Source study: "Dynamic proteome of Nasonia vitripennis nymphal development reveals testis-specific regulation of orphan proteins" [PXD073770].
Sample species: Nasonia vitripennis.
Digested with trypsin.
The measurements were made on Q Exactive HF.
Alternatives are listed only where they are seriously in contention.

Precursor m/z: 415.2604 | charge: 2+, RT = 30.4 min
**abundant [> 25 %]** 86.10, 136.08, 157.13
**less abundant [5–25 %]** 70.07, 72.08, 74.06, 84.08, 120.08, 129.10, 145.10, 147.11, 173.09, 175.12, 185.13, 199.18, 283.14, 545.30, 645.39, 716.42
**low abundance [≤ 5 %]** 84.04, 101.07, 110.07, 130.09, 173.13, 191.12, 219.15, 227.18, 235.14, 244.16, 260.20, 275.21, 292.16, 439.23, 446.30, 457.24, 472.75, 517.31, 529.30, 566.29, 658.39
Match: IAAQSVLK
Conf.: 0.98
Alternatives: nothing close
Modified residues: none; Elemental formula: C37H68N10O11; Calculated mass: 828.5069 Da; Precursor error: -0.8 ppm; Bonds covered: 5 of 7; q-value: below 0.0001; Protein match: Ribokinase (100115590, A0A7M7LIW0); Taxon: Nasonia vitripennis
Annotation: y1 (147.11) | y2 (260.20) | y4 (446.30) | y6 (645.39) | y7 (716.42) | b2 (185.13) | y1-H2O (129.10) | y1-NH3 (130.09) | a2 (157.13) | Imm-V (72.08) | Imm-Q-NH3 (84.04) | Imm-K-NH3 (84.08) | Imm-L/I (86.10) | Imm-Q (101.07)